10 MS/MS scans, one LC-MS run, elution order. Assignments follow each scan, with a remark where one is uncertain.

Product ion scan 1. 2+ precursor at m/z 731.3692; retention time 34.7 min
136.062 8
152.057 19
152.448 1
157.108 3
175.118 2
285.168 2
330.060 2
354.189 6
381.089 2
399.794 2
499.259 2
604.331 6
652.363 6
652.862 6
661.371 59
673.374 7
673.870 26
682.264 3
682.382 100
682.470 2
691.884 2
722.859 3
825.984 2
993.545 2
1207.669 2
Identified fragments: -
Best candidate: unknown
Measured neutral mass: 1460.724 Da

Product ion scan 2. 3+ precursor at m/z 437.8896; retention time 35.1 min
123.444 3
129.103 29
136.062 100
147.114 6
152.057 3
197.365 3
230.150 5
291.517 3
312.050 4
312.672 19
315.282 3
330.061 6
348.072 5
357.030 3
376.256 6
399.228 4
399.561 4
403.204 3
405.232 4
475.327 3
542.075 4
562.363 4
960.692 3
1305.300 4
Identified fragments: -
Best candidate: no confident match
Measured neutral mass: 1310.647 Da

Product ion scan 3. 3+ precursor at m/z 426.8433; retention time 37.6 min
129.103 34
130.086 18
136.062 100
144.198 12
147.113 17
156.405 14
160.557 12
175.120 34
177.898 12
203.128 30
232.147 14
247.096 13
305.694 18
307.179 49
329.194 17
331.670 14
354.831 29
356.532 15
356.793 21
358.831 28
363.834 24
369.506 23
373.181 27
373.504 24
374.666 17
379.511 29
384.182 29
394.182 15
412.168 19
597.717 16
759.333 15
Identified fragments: -
Best candidate: no peptide assigned
Measured neutral mass: 1277.508 Da

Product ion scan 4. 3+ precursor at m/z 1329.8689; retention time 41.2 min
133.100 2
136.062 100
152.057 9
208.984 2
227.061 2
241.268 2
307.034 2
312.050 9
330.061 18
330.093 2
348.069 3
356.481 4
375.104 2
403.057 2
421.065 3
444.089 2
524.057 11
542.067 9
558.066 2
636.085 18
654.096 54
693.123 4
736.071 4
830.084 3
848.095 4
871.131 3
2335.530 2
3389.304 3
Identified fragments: -
Best candidate: unassigned
Measured neutral mass: 3986.585 Da

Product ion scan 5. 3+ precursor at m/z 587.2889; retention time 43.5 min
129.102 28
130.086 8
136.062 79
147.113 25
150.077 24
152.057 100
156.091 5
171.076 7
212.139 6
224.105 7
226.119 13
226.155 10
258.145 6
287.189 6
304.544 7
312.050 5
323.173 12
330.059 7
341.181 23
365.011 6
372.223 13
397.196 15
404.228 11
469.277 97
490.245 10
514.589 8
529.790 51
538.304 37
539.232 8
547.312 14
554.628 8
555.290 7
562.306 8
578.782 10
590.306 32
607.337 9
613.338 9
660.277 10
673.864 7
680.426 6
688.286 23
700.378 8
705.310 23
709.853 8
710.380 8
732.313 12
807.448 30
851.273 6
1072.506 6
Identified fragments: -
Best candidate: none found
Measured neutral mass: 1758.845 Da

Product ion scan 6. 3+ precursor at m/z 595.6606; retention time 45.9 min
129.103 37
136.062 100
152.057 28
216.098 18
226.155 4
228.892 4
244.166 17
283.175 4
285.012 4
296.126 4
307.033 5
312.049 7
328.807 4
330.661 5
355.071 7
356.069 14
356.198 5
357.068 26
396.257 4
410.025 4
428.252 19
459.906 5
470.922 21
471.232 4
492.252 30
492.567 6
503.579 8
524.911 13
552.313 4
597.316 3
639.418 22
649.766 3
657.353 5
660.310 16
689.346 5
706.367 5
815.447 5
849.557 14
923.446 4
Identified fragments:
* 129.10 = y1-H2O
* 216.10 = b2
* 226.16 = y2-H2O
* 244.17 = y2
* 639.42 = y6
* 849.56 = y8
Best candidate: TNKS[Phospho]PEAKPLPGKLPK
Match probability: 85%
Alternative assignments: none of these, 15%
Modified residues: phosphorylation on S4; Bond coverage: 4 of 15; Source protein: 28S rRNA (cytosine(4447)-C(5))-methyltransferase (NOP2, P46087); Measured neutral mass: 1783.960 Da

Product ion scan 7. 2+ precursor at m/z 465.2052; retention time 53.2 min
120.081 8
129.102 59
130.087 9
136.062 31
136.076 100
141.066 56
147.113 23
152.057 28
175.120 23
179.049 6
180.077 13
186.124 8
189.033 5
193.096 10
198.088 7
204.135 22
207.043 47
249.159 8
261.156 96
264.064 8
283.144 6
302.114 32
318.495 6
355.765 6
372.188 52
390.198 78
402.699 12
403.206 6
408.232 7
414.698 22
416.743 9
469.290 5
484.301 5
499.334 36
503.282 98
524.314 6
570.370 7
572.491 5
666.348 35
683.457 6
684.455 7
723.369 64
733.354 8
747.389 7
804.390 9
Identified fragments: -
Best candidate: no reliable match
Measured neutral mass: 928.396 Da

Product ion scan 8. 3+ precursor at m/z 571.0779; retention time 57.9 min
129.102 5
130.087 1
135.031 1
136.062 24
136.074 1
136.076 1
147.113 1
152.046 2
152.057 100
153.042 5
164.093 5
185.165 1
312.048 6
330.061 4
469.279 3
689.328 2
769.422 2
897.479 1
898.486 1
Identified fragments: -
Best candidate: none found
Measured neutral mass: 1710.212 Da

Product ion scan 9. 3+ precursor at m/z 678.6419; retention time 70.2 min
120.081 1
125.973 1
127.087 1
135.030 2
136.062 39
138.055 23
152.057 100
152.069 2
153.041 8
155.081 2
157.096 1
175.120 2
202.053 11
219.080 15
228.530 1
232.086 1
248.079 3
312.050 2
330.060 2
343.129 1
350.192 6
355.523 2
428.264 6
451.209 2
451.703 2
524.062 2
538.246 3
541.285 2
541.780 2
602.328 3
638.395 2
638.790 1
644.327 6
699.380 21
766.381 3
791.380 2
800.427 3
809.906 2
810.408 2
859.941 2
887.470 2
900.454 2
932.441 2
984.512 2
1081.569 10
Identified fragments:
* 120.08 = imm(F)
* 155.08 = b2-CH4SO
* 175.12 = y1
* 219.08 = b2
* 350.19 = y7²⁺
* 428.26 = y4
* 541.29 = y11²⁺
* 602.33 = y6
* 644.33 = y13-H3PO4²⁺
* 699.38 = y7
* 766.38 = y15-H3PO4²⁺
* 800.43 = y8
* 809.91 = y16-H3PO4²⁺
* 810.41 = y16-H3PO4²⁺+i
* 887.47 = y9
* 984.51 = y10
* 1081.57 = y11
Best candidate: AM[Oxidation]VSPFHS[Phospho]PPSTPSSPGVR
Match probability: 98%
Alternative assignments: none
Modified residues: oxidation on M2 and phosphorylation on S8; Bond coverage: 9 of 18; Source protein: CapZ-interacting protein (RCSD1, Q6JBY9); Measured neutral mass: 2032.904 Da

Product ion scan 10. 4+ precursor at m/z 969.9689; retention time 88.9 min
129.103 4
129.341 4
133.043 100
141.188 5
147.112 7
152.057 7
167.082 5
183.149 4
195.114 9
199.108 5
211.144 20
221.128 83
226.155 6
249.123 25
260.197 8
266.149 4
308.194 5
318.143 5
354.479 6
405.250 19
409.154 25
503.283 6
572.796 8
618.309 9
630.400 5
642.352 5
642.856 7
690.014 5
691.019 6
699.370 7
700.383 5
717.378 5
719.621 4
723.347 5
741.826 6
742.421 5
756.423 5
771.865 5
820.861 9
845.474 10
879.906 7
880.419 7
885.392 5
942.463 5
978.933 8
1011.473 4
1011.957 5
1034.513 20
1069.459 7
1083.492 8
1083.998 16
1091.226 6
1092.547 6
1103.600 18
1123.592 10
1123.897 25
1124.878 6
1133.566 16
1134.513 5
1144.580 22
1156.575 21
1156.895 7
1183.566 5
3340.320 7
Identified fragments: -
Best candidate: unassigned
Measured neutral mass: 3875.846 Da

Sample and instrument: The sample originates from Homo sapiens. The study asks how bone marrow adipocytes change the signalling of acute lymphoblastic leukaemia cells. Nalm-6 cells were co-cultured with 3T3-L1 adipocytes or pre-adipocytes for 24 or 72 h, then profiled by label-free phosphoproteomics. There were two biological replicates per condition, each injected twice. Recorded for this sample: strain: Nalm-6; material: leukaemia cells isolated from co-culture; health: acute lymphoblastic leukaemia; medium: RPMI 1640 with 10% FBS; extract: phosphopeptides (TiO2 enrichment). Cleavage enzyme: trypsin. Instrument used: Q Exactive. Fragmentation used: HCD.